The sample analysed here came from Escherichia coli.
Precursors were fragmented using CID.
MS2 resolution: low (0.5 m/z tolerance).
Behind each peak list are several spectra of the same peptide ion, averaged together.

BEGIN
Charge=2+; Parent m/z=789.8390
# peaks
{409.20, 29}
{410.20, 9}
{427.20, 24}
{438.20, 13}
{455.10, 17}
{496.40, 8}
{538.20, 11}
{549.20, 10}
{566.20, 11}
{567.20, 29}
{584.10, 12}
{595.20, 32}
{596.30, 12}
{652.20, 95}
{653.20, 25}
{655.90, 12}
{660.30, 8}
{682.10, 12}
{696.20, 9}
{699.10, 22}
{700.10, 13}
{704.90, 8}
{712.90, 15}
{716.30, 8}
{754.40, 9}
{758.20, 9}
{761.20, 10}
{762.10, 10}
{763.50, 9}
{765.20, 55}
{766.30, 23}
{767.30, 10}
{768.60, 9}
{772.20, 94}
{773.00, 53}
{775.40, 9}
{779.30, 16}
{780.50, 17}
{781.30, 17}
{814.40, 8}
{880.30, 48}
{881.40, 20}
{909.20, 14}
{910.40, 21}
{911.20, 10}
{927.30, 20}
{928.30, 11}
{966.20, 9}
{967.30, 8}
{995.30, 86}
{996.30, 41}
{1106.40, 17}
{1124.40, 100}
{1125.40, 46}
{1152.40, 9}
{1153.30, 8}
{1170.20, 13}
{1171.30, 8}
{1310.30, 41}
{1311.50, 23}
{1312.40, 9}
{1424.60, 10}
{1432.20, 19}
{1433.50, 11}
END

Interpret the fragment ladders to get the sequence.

Charge 2+ and m/z 789.8390 put the neutral mass of the precursor at 1577.663 Da.

y series, C-terminal residue first, counted from water plus a proton (19.018):
y? 409.20: +390.18 = a gap that this step does not resolve
y? 538.20: +129.00 = E
y? 595.20: +57.00 = G
y? 652.20: +57.00 = G
y? 765.20: +113.00 = L/I
y? 880.30: +115.10 = D
y? 995.30: +115.00 = D
y? 1124.40: +129.10 = E
y? 1310.30: +185.90 = W
y? 1424.60: +114.30 = N
Whole peptide (MH+) minus the last y ion: 154.07 = a gap, perhaps G + P

b-ion ladder, read starting at the N-terminus, from a single proton (1.007):
b? 455.10: +454.09 = a gap that this step does not resolve
b? 584.10: +129.00 = E
b? 699.10: +115.00 = D
b? 927.30: +228.20 = a gap, perhaps D + L/I, or E + V, or M + P, or N + N

So far the sequence reads [154.07 Da]NWEDDLGGE[390.18 Da], with masses in place of the unread parts. I and L are not distinguished.

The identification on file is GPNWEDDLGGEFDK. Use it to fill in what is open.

Gap 154.07 -> GP (154.074)
Gap 390.18 -> FDK (390.190)
The peptide's calculated mass is 1577.663 Da.

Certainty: 99%
Labelled peaks: 409.20 -> y3 +FDK; 538.20 -> y4 +E; 595.20 -> y5 +G; 652.20 -> y6 +G; 765.20 -> y7 +L; 880.30 -> y8 +D; 995.30 -> y9 +D; 1124.40 -> y10 +E; 1310.30 -> y11 +W; 655.90 -> y11(2+); 1424.60 -> y12 +N; 712.90 -> y12(2+); 761.20 -> y13(2+) +P; 455.10 -> b4; 584.10 -> b5 +E; 699.10 -> b6 +D; 927.30 -> b8 +DL; 1106.40 -> y10-H2O; 566.20 -> b5-H2O; 567.20 -> b5-NH3; 682.10 -> b6-NH3; 909.20 -> b8-H2O; 966.20 -> b9-H2O; 1152.40 -> b11-H2O; 427.20 -> a4; 410.20 -> y3+i; 596.30 -> y5+i; 653.20 -> y6+i; 700.10 -> b6+i; 766.30 -> y7+i; 881.40 -> y8+i; 928.30 -> b8+i; 996.30 -> y9+i; 1125.40 -> y10+i; 1311.50 -> y11+i